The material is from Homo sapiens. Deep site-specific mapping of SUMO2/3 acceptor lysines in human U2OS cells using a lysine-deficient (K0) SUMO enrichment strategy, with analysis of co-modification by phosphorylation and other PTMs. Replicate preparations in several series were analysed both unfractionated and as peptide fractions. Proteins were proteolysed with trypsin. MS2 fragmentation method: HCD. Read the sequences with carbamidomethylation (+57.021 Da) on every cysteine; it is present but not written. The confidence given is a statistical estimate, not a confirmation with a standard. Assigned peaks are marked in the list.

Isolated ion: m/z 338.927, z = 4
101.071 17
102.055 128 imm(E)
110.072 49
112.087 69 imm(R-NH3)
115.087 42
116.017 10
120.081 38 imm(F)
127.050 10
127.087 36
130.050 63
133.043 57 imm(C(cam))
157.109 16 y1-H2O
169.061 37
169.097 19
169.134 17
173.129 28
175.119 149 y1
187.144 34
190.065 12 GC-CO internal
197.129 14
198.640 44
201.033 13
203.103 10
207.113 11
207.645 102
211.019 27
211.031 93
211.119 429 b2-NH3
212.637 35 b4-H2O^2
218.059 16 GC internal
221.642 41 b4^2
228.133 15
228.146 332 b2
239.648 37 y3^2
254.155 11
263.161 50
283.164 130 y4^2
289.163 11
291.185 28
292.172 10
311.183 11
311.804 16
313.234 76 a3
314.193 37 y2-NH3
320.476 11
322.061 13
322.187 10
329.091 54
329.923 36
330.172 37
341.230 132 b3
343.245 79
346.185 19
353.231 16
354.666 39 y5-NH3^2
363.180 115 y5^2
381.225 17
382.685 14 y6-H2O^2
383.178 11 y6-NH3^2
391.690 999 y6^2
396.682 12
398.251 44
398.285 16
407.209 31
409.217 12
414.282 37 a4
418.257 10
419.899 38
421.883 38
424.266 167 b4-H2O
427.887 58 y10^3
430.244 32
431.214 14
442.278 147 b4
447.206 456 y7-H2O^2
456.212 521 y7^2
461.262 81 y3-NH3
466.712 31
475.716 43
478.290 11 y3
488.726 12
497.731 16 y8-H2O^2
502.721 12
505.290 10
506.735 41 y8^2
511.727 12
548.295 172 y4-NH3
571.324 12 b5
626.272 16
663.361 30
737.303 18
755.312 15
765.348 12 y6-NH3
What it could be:
1. ARLTEGCSFRR, very strong
Modified residues: only the fixed ones
Molecular formula: C55H93N21O17S
Calculated mass: 1351.6779 Da
Cleavages seen: 9 of 10
Measured neutral mass: 1351.679 Da
Order taken from the database: F9-R10